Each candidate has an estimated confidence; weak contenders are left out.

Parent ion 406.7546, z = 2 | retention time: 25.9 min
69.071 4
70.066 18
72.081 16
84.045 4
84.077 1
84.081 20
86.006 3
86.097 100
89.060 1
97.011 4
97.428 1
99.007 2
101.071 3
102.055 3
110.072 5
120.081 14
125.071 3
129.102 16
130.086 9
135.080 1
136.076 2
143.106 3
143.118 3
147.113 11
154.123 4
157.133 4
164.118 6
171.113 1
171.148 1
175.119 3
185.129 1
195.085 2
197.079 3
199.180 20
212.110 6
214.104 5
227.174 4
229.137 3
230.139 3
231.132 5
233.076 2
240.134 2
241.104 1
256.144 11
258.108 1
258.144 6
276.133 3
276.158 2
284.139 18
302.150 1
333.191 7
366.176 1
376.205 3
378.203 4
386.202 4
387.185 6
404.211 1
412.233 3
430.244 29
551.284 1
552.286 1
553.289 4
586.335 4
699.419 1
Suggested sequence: ILGVPWK
P(correct): 95%
Modified residues: none | Formula: C41H65N9O8 | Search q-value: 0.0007 | Protein's organism: Homo sapiens | Neutral mass: 811.495 Da | Order taken from the database: G3-V4
Matched peaks:
69.071 4 unassigned
70.066 18 Imm-P
72.081 16 Imm-V
84.045 4 unassigned
84.077 1 unassigned
84.081 20 Imm-K-NH3
86.006 3 unassigned
86.097 100 Imm-L/I
89.060 1 unassigned
97.011 4 unassigned
97.428 1 unassigned
99.007 2 unassigned
101.071 3 unassigned
102.055 3 unassigned
110.072 5 unassigned
120.081 14 unassigned
125.071 3 unassigned
129.102 16 y1-H2O
130.086 9 y1-NH3
135.080 1 unassigned
136.076 2 unassigned
143.106 3 unassigned
143.118 3 internal LG-CO
147.113 11 y1
154.123 4 unassigned
157.133 4 unassigned
164.118 6 unassigned
171.113 1 internal LG
171.148 1 unassigned
175.119 3 unassigned
185.129 1 unassigned
195.085 2 unassigned
197.079 3 unassigned
199.180 20 a2
212.110 6 unassigned
214.104 5 unassigned
227.174 4 b2
229.137 3 unassigned
230.139 3 unassigned
231.132 5 unassigned
233.076 2 unassigned
240.134 2 unassigned
241.104 1 unassigned
256.144 11 internal PW-CO
258.108 1 unassigned
258.144 6 unassigned
276.133 3 unassigned
276.158 2 unassigned
284.139 18 internal PW
302.150 1 unassigned
333.191 7 y2
366.176 1 unassigned
376.205 3 unassigned
378.203 4 unassigned
386.202 4 unassigned
387.185 6 unassigned
404.211 1 unassigned
412.233 3 y3-H2O
430.244 29 y3
551.284 1 unassigned
552.286 1 unassigned
553.289 4 unassigned
586.335 4 y5
699.419 1 y6

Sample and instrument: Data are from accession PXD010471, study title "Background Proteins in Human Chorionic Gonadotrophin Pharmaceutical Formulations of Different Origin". Sample from Homo sapiens. Peptides were produced with trypsin as the protease. Instrument: Q Exactive (fragmentation by HCD).